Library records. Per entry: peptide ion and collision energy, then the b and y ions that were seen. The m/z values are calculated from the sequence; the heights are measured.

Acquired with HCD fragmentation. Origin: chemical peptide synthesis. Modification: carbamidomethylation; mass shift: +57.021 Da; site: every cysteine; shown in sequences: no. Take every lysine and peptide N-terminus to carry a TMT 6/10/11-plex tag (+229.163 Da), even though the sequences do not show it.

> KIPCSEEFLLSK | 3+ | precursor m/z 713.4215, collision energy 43
294.218 559 b1++
350.760 390 b2++
376.276 430 y1
399.286 40 b3++
463.308 999 y2
479.301 230 b4++
522.817 220 b5++
576.392 659 y3
587.339 569 b6++
587.428 689 b1
651.860 799 b7++
689.476 250 y4
700.512 280 b2
725.394 200 b8++
781.936 40 b9++
836.544 120 y5
957.596 20 b4
965.587 40 y6
1044.628 10 b5
1094.630 20 y7
1173.670 30 b6
1181.661 20 y8
1302.713 40 b7
1438.745 30 y10

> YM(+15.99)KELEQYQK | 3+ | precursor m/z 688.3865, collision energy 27
376.276 10 y1
504.334 10 y2
513.788 10 b4++
570.330 10 b5++
634.852 30 b6++
667.398 999 y3
698.881 20 b7++
795.456 10 y4

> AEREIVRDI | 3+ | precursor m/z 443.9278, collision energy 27
293.679 749 b3++
301.207 250 b1
358.200 500 b4++
403.230 250 y3
414.742 250 b5++
430.250 999 b2
450.767 749 y7++
464.277 500 b6++
502.298 999 y4
615.382 250 y5

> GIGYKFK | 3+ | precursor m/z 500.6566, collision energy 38
287.192 739 b1
376.276 859 y1
400.276 589 b2
440.805 190 y3++
457.297 370 b3
489.313 390 b5++
522.336 300 y4++
523.344 739 y2
550.847 999 y5++
562.847 270 b6++
607.389 370 y6++
620.361 250 b4
880.602 50 y3
1100.687 60 y5